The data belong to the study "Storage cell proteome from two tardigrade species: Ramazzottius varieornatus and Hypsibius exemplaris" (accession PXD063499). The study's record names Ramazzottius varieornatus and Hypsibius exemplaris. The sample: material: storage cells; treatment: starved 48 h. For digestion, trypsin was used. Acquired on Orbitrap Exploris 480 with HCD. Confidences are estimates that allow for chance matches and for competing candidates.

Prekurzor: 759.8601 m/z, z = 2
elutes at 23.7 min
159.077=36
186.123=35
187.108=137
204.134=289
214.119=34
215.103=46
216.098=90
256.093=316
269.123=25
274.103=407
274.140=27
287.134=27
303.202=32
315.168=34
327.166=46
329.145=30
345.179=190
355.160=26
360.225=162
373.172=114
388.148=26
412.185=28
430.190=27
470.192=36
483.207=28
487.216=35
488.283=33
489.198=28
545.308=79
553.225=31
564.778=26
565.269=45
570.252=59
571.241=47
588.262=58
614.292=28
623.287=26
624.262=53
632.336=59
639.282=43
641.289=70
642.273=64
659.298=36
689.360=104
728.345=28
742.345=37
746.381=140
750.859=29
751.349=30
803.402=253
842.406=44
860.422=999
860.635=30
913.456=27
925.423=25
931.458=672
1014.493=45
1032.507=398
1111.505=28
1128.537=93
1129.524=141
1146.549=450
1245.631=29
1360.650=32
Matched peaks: 204.134 y2, 303.202 y3, 360.225 y4, 488.283 y5, 545.308 y6, 632.336 y7, 689.360 y8, 746.381 y9, 803.402 y10, 860.422 y11, 931.458 y12, 1032.507 y13, 1146.549 y14, 1245.631 y15, 1360.650 y16, 159.077 b2, 274.103 b3, 373.172 b4, 487.216 b5, 588.262 b6, 659.298 b7, 186.123 y2-H2O, 187.108 y2-NH3, 842.406 y11-H2O, 913.456 y12-H2O, 1014.493 y13-H2O, 1128.537 y14-H2O, 1129.524 y14-NH3, 564.778 y14-H2O 2+, 565.269 y14-NH3 2+, 256.093 b3-H2O, 355.160 b4-H2O, 470.192 b5-NH3, 570.252 b6-H2O, 571.241 b6-NH3, 641.289 b7-H2O, 642.273 b7-NH3, 345.179 a4, 750.859 precursor-H2O 2+, 751.349 precursor-NH3 2+, 214.119 int. VN, 215.103 int. DV, 216.098 int. NT, 269.123 int. NTA-H2O, 287.134 int. NTA, 315.168 int. VNT, 329.145 int. DVN, 430.190 int. TDVN
Suggested sequence: GTDVNTAGGGGSGQGVGK (99%)
Modifications: none; Elemental formula: C59H99N21O26; Theoretical neutral mass: 1517.7070 Da; Cleavages seen: 15 of 17; Taxon: Ramazzottius varieornatus; Measured neutral mass: 1517.706 Da; Stretches of unproven order: G1-T2, G17-K18